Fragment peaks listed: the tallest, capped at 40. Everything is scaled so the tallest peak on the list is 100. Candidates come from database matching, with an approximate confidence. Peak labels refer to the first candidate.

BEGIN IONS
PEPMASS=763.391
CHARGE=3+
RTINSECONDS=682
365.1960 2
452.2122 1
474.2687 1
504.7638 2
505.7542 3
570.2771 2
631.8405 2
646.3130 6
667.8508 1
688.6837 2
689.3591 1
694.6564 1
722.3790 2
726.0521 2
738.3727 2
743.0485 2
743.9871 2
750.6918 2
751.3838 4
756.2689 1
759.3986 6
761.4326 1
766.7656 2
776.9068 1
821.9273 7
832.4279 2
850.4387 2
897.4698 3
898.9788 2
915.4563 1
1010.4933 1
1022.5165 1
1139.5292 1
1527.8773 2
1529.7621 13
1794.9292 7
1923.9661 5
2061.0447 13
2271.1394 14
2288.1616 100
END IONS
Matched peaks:
precursor 2288.16
y18 2061.04
b13 1529.76
b14 2+ 821.93
y16 1794.93
y6 646.31
y7 759.40
y17 1923.97
y9 2+ 505.75
b7-H2O 832.43
b3 365.20
b7 850.44
y10 2+ 570.28
y4 474.27
y10 1139.53
y18-NH3 2+ 1022.52
y9 1010.49
Peptide: NLHEDKLSVIENHLGDLEGR [90%]
Formula: C97H158N30O34; Calculated mass: 2287.1557 Da; Backbone bonds with an ion: 9 of 19; Source protein: Cilia- and flagella-associated protein 91 (Cfap91, Q8BRC6); Position in protein: 554-573; Organism: Mus musculus

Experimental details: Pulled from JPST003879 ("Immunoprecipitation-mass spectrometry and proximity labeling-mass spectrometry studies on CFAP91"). The analysed material came from Mus musculus. The digestion used trypsin.